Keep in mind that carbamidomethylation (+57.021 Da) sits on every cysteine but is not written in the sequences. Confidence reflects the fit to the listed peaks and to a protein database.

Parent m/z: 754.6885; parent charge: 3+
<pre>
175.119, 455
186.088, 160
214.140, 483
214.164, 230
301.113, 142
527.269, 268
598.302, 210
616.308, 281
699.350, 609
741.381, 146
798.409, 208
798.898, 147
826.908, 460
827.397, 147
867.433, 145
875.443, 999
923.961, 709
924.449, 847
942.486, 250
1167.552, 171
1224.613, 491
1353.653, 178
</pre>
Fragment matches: y1 = 175.12, y5 = 527.27, y6 = 598.30, y7 = 699.35, y8 = 798.41, y10 = 942.49, y13 = 1224.61, y14 = 1353.65, y15(2+) = 741.38, y18(2+) = 826.91, y19(2+) = 875.44, y20(2+) = 923.96, b3 = 186.09, b4 = 301.11, y9-H2O = 867.43, y10-H2O = 924.45
Match: GGADDPPGGGKEGPQGSVTASGAHR (99%)
PTMs: none; Molecular formula: C91H144N32O36; Calculated monoisotopic mass: 2261.0421 Da; Error: +0.7 ppm; Explained intensity: 81%; Protein's organism: Dreissena polymorpha; Neutral mass: 2261.044 Da; Order not shown by the fragments: G1-A3, G13-Q15, G16-S17, S21-H24

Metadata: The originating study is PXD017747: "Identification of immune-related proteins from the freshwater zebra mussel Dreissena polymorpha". Taxon: Dreissena polymorpha. Cleavage enzyme: trypsin. The measurements were made on Q Exactive HF.